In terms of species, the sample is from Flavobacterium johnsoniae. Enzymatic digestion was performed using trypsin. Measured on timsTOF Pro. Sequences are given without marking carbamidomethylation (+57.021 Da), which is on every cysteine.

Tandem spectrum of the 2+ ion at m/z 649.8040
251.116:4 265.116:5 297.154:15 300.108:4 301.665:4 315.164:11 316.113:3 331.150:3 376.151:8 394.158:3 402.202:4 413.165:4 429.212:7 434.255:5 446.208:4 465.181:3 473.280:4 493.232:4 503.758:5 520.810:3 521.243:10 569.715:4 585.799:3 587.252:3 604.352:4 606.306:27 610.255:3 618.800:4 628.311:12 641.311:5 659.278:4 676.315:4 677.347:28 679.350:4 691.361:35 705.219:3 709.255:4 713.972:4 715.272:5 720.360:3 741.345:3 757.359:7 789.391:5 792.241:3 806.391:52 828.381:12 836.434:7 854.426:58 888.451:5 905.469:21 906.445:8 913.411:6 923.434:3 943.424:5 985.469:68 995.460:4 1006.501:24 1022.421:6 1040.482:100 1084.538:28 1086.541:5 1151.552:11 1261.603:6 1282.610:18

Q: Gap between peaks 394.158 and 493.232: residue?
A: It works out to 99.074, which fits valine (V) (residue mass 99.068).

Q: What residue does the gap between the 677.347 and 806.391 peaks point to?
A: The step is 129.044; glutamate (E) has residue mass 129.043 and matches it.

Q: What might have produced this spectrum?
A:
1. EYTVEAGDSLSK - 0.90

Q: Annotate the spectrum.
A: 265.12 a2, 376.15 b3-H2O, 394.16 b3, 434.26 y4, 493.23 b4, 503.76 y10²⁺, 606.31 y6, 677.35 y7, 806.39 y8, 905.47 y9, 1006.50 y10, 1151.55 y11-H2O

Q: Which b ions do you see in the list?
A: b3 and b4.